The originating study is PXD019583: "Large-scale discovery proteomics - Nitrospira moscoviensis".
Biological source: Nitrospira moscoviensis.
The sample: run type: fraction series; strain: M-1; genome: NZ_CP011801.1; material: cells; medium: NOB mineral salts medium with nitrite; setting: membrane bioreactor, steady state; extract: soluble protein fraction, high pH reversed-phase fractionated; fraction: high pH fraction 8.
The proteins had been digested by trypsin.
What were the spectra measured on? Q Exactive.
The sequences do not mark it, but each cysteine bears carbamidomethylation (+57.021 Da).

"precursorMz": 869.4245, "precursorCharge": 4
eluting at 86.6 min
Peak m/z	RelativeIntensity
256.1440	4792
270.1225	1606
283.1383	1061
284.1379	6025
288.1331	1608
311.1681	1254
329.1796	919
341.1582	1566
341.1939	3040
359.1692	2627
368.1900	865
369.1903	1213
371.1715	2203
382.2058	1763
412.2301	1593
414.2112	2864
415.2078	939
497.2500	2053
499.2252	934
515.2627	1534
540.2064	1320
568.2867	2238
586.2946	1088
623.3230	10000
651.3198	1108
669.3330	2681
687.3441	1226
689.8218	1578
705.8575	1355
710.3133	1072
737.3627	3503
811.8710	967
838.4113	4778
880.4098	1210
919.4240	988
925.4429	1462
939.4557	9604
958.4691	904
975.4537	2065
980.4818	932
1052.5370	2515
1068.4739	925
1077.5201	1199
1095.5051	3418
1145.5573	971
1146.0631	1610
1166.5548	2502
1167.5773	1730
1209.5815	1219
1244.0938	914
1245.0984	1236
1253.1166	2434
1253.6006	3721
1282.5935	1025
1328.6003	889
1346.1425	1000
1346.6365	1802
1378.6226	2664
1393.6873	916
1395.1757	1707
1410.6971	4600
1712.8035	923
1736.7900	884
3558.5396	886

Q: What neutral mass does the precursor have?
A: It comes to 3473.669 Da, via (m/z − 1.00728) × 4.

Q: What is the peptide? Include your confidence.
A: AGVWTATPWSGAGLAVHTGEDPFNITTNPNAHGK
Confidence: 0.99

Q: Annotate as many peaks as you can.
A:
341.19  y(3) +HGK
412.23  y(4) +A
623.32  y(6) +PN
737.36  y(7) +N
369.19  y(7) 2+
838.41  y(8) +T
939.46  y(9) +T
1052.54  y(10) +I
1410.70  y(13) +PFN
705.86  y(13) 2+
975.45  y(18) 2+
1145.56  y(22) 2+
1209.58  y(24) 2+ +GA
1253.12  y(25) 2+ +S
1346.14  y(26) 2+ +W
414.21  b(4)
515.26  b(5) +T
586.29  b(6) +A
687.34  b(7) +T
1393.69  y(13)-NH3
1244.09  y(25)-H2O 2+
497.25  b(5)-H2O
568.29  b(6)-H2O
669.33  b(7)-H2O
1146.06  b(23)-H2O 2+
256.14  internal-PW-CO
270.12  internal-WT-H2O
283.14  internal-PNA
284.14  internal-PW
288.13  internal-WT
311.17  internal-NIT-H2O
329.18  internal-NIT
341.16  internal-WTA-H2O
359.17  internal-WTA
371.17  internal-PWS
499.23  internal-PWSGA
1346.64  y(26) 2+ isotope

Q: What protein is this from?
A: Putative Nitrite oxidoreductase, alpha subunit (NITMOv2_4028, A0A0K2GIJ0), residues 569 to 602.

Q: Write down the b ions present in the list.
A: b4, b5, b6 and b7.